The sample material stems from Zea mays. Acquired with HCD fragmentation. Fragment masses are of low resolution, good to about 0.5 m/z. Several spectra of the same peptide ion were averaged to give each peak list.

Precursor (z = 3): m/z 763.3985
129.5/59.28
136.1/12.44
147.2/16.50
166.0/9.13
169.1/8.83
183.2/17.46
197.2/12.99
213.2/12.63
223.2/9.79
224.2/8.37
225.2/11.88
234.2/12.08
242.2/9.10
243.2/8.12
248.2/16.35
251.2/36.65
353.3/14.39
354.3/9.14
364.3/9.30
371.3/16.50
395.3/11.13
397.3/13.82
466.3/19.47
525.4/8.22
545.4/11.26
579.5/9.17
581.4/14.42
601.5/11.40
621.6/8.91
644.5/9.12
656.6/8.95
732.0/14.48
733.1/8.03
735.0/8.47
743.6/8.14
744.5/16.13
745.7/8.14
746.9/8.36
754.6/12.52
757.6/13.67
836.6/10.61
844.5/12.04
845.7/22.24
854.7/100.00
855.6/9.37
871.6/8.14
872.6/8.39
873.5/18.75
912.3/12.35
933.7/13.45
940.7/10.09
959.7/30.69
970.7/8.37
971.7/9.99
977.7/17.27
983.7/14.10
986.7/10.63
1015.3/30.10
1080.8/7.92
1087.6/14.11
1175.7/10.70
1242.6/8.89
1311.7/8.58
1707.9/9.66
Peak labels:
* 136.1 = imm(Y)
* 147.2 = y1
* 225.2 = b2-NH3
* 242.2 = b2
* 248.2 = y2
* 353.3 = b3-H2O
* 371.3 = b3
* 395.3 = y3
* 466.3 = y4
* 581.4 = b5 or y5
* 601.5 = b11^2+
* 656.6 = y11^2+
* 744.5 = y6
* 757.6 = p-H2O^3+
* 844.5 = b8-H2O
* 854.7 = y15^2+ or b15^2+
* 873.5 = y7
* 912.3 = b16^2+
* 959.7 = y17^2+
* 977.7 = b9
* 986.7 = y8
* 1015.3 = y18-H2O^2+
* 1080.8 = y19^2+
* 1087.6 = y9
* 1311.7 = y11
* 1707.9 = y15 or b15
Candidate: KIEPIPALDHSTIEYDAFTK
ID confidence: confident, 99%
PTMs: none
Share of listed intensity explained: 49%